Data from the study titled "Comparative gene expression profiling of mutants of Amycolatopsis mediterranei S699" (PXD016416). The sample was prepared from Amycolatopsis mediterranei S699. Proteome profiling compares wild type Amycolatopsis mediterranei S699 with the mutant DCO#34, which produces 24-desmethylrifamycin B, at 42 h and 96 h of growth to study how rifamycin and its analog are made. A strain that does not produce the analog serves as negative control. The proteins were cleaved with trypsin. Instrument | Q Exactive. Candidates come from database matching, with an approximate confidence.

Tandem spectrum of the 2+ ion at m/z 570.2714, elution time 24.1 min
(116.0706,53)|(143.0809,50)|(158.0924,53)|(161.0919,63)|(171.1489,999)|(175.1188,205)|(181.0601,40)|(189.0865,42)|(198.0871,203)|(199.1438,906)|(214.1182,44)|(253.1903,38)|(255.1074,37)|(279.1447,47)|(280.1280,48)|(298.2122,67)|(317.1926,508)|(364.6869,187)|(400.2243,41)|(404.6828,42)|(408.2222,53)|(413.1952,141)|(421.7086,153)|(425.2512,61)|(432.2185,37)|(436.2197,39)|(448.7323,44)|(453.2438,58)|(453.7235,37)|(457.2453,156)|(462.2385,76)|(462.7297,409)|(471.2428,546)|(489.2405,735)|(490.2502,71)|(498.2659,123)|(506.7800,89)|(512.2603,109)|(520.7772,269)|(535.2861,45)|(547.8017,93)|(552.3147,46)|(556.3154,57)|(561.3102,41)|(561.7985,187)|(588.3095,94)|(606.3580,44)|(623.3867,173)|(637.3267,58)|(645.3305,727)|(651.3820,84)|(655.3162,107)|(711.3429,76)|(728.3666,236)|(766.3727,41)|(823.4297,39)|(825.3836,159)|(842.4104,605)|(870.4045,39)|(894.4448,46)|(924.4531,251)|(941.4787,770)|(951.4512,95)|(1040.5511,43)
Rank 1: STGGAEFASGQK
Assignment confidence: 50%
Measured neutral mass: 1138.528 Da
Labelled peaks:
| m/z | ion |
|---|---|
| 637.3267 | y6 |
| 766.3727 | y7 |
| 951.4512 | y10 |
| 189.0865 | b2 |
| 161.0919 | a2 |